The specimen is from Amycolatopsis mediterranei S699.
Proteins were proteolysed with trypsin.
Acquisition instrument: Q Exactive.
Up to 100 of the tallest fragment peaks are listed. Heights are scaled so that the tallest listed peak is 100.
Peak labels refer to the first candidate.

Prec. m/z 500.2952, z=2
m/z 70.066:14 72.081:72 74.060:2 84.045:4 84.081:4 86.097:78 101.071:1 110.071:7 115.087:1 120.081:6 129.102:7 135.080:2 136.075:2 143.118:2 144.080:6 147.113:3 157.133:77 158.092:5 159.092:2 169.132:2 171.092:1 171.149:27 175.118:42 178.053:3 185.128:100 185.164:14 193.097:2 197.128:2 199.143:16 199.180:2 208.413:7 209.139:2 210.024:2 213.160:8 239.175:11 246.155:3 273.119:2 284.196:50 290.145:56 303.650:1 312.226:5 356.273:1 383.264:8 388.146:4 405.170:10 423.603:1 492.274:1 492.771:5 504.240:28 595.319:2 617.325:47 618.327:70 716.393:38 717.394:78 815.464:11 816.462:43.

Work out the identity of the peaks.
185.13 is b2 | 86.10 is immonium L/I | 157.13 is a2 | 72.08 is immonium V | 290.15 is y2 | 284.20 is b3 | 617.33 is y5 | 175.12 is y1 | 716.39 is y6 | 504.24 is y4 | 171.15 is internal VV-CO | 199.14 is internal VV | 185.16 is internal LV-CO | 815.46 is y7 | 405.17 is y3 | 213.16 is internal LV | 383.26 is b4 | 312.23 is internal LVV | 158.09 is y1-NH3 | 388.15 is y3-NH3 | 273.12 is y2-NH3

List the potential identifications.
ALVVIVDDR [99%]

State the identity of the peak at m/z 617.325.
That's y5 at m/z 617.325, in other words the last 5 residues (IVDDR), charge 1+.

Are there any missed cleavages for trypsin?
It has none.

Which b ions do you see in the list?
b2, b3 and b4.